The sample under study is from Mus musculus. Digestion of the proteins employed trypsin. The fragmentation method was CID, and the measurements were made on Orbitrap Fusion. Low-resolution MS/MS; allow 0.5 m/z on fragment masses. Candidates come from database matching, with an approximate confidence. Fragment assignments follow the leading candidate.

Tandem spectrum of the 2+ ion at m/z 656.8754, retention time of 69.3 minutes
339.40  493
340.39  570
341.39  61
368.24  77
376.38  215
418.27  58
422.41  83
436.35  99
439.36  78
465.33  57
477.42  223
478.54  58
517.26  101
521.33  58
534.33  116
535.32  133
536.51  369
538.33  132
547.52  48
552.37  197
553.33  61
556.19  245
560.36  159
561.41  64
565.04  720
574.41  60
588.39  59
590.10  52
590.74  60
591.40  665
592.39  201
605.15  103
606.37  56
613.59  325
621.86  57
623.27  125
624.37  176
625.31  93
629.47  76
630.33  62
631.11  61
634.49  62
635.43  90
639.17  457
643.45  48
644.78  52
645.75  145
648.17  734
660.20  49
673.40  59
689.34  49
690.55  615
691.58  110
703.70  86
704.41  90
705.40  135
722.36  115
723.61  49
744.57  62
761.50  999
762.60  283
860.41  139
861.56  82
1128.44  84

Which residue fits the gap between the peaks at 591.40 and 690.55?
Here the gap is 99.15, a match for valine (V) with its residue mass of 99.07.

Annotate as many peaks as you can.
{"b4": 339.40, "y1": 376.38, "b5-NH3": 436.35, "y2": 477.42, "y2 M+1": 478.54, "b6-H2O": 534.33, "b6-NH3": 535.32, "y8++": 536.51, "b6": 552.37, "b6 M+1": 553.33, "y9++": 565.04, "y3-NH3": 574.41, "y3": 591.40, "y3 M+1": 592.39, "y10++": 613.59, "b7": 623.27, "precursor-H2O++": 648.17, "y4-NH3": 673.40, "y4": 690.55, "y4 M+1": 691.58, "b8-H2O": 704.41, "b8-NH3": 705.40, "b8": 722.36, "y5-NH3": 744.57, "y5": 761.50, "y5 M+1": 762.60}

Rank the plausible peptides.
SPGPNVAVNTK(tmt), probability 99%

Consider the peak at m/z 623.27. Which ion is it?
Peak at m/z 623.27, assigned b7: the first 7 residues (SPGPNVA), charge 1+.